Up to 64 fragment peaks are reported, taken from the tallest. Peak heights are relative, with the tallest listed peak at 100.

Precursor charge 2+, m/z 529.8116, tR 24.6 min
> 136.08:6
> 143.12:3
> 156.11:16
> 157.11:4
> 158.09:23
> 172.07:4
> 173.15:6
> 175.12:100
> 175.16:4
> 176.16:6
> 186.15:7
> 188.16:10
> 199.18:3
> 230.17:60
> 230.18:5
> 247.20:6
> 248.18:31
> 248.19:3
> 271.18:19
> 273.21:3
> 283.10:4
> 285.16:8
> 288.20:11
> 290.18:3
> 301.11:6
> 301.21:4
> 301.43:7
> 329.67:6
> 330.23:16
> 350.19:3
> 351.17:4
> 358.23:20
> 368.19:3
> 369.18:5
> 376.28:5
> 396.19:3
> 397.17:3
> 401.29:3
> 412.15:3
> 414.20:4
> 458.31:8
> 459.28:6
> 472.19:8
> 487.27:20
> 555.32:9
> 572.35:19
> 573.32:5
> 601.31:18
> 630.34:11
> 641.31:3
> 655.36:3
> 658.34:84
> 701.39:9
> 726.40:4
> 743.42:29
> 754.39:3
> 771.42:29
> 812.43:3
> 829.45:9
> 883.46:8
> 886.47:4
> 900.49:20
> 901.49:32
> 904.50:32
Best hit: [TMT6plex]-QENGILR
Conf.: 50%
Alternative assignments: [TMT6plex]-QENGLLR (50%)
Matched peaks for the leading candidate:
- y_1, 175.12
- y_2, 288.20
- y_3, 401.29
- y_4, 458.31
- y_5, 572.35
- y_6, 701.39
- b_1, 358.23
- b_2, 487.27
- b_3, 601.31
- b_4, 658.34
- b_5, 771.42
- y_1-18, 157.11
- y_1-17, 158.09
- y_2-17, 271.18
- y_5-17, 555.32
- b_4-17, 641.31
- b_5-17, 754.39
- a_1, 330.23
- a_2, 459.28
- a_3, 573.32
- a_4, 630.34
- a_5, 743.42
- int. NG, 172.07
- int. ENG-18, 283.10
- int. NGI, 285.16
- int. ENG, 301.11
- int. ENGI, 414.20
- intact tag, 230.17

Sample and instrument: The biological source of the sample is Mus musculus. The sample: run type: fraction series; material: hippocampus; time: 12 months of age; extract: RIPA-insoluble fraction (8 M urea, 2% SDS); tmt mix: wild type and N40K transgenic; fraction: 29. Protein digestion was performed with trypsin. Mass spectrometer: Q Exactive HF. Fragmentation method: HCD.